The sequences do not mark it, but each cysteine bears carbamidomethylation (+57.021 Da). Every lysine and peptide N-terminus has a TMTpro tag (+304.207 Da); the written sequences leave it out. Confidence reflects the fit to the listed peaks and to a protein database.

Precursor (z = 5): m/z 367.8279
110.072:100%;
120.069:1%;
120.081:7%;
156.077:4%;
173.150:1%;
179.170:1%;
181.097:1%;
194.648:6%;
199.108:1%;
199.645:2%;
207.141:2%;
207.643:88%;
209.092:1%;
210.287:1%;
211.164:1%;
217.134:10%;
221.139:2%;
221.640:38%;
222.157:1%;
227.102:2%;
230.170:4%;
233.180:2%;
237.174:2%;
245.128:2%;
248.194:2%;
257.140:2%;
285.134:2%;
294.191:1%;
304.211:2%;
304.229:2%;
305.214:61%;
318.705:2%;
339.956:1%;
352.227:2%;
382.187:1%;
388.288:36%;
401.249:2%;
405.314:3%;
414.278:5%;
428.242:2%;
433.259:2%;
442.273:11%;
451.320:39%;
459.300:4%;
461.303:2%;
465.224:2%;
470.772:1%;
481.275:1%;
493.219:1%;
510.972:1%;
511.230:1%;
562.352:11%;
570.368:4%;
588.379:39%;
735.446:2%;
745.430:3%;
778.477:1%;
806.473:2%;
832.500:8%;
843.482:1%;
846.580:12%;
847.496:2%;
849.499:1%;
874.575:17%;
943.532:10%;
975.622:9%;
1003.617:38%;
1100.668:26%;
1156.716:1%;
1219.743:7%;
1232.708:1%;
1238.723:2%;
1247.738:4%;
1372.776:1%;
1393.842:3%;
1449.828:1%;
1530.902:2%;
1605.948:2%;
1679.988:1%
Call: HKEPFHK, probability 99%
Modifications: only the fixed ones; Elemental formula: C67[13C]21H138N16[15N]6O19; Calculated mass: 1834.1035 Da; Precursor error: -0.2 ppm; Matched intensity: 70%; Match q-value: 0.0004; Protein match: leucine--tRNA ligase (LARS2, A0A9F2NQ82); Taxon: Python bivittatus; Residues whose order the peaks leave open: none
Peak identities: y_1 = 451.320, y_2 = 588.379, y_3 = 735.446, y_4 = 832.500, y_5++ = 481.275, y_6 = 1393.842, b_1 = 442.273, b_1++ = 221.640, b_2 = 874.575, b_3 = 1003.617, b_4 = 1100.668, b_5 = 1247.738, y_2-H2O = 570.368, y_5-H2O = 943.532, a_1 = 414.278, a_2 = 846.580, a_3 = 975.622, a_5 = 1219.743, internal EP-CO = 199.108, internal EP-H2O = 209.092, internal PF-CO = 217.134, internal EP = 227.102, internal PF = 245.128, internal FH-CO = 257.140, internal FH = 285.134, internal PFH = 382.187, internal EPFH = 511.230, internal KE = 562.352, internal KEPF = 806.473, H immonium = 110.072, F immonium = 120.081, intact tag = 305.214

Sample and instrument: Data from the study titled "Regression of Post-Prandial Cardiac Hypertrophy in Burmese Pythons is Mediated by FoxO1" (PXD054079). Organism: Python bivittatus. Sample details: material: heart ventricle tissue; mixed: pooled feeding timepoints (TMT multiplex). Digest: trypsin. Instrument used: Q Exactive HF-X. Fragments with a clear isotope pattern were recalculated as singly charged ions.